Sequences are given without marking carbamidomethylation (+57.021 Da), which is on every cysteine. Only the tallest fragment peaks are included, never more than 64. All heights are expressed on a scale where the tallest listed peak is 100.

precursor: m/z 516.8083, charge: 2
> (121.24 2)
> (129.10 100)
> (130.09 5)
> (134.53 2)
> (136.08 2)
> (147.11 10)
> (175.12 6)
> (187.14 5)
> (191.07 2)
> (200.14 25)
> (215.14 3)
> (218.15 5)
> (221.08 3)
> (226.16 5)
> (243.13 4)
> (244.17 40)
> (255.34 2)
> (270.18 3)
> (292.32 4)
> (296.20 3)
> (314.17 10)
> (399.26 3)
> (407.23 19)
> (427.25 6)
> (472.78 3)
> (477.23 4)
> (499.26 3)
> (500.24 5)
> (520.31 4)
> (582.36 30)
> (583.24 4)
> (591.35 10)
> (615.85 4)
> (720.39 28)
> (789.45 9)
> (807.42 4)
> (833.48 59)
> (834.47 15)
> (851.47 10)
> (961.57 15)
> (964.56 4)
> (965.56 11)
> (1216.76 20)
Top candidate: AKLEAIYPK
ID confidence: 0.50
Alternative assignments: AKLEALYPK (confidence 0.50)
These differ only by I and L, which have the same mass.
Measured neutral mass: 1031.602 Da
Interpreted peaks (best match): 129.10: y1-H2O | 130.09: y1-NH3 | 136.08: imm Y | 147.11: y1 | 200.14: b2 | 215.14: int LE-CO | 226.16: y2-H2O | 243.13: int LE | 244.17: y2 | 296.20: b3-NH3 | 314.17: int LEA | 407.23: y3 | 427.25: int LEAI | 477.23: int EAIY | 520.31: y4 | 591.35: y5 | 720.39: y6 | 789.45: b7 | 833.48: y7 | 961.57: y8

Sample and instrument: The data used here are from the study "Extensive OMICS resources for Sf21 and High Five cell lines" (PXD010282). Species listed for the study: Spodoptera frugiperda and Trichoplusia ni. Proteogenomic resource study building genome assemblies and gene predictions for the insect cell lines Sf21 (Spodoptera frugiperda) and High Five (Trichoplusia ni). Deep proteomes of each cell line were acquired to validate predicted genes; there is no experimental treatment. Cleavage enzyme: trypsin. Where isotope peaks gave a fragment's charge, it was converted to its singly charged m/z.